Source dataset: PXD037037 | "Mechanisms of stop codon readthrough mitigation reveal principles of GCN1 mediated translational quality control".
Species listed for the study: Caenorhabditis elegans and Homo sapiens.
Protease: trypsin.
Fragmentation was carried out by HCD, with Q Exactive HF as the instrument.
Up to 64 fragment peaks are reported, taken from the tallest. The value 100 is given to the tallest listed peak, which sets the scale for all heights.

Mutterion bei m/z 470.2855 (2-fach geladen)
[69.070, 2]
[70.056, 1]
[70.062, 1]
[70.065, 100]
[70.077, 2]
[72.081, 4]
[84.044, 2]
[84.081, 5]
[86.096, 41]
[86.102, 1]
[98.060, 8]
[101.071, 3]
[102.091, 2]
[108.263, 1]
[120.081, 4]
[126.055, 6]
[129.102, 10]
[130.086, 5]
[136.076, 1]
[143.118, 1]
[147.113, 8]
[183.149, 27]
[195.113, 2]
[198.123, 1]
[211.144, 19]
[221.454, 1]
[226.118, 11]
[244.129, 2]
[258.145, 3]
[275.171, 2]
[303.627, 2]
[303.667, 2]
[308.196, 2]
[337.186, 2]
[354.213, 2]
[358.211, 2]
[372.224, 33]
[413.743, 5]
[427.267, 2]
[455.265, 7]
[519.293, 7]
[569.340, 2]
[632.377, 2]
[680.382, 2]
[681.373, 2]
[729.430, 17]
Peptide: IPPLFPQK
Conf.: near certain
Calculated monoisotopic mass: 938.5589 Da
Error: -2.6 ppm
Intensity explained: 87%
Backbone bonds with an ion: 7 of 7
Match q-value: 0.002
Species: Homo sapiens
Precursor neutral mass: 938.556 Da
Order not fixed by the main ion series: none
Peak annotations:
imm P: 70.065
imm Q-NH3: 84.044
imm K-NH3: 84.081
imm L/I: 86.096
imm Q: 101.071
imm F: 120.081
y1-H2O+: 129.102
y1-NH3+: 130.086
y1+: 147.113
a2+: 183.149
PP internal: 195.113
PQ-CO internal: 198.123
b2+: 211.144
PQ internal: 226.118
y2-NH3+: 258.145
y2+: 275.171
b3+: 308.196
y3-H2O+: 354.213
PLF internal: 358.211
y3+: 372.224
y7++: 413.743
PPLF internal: 455.265
y4+: 519.293
y5+: 632.377
y6+: 729.430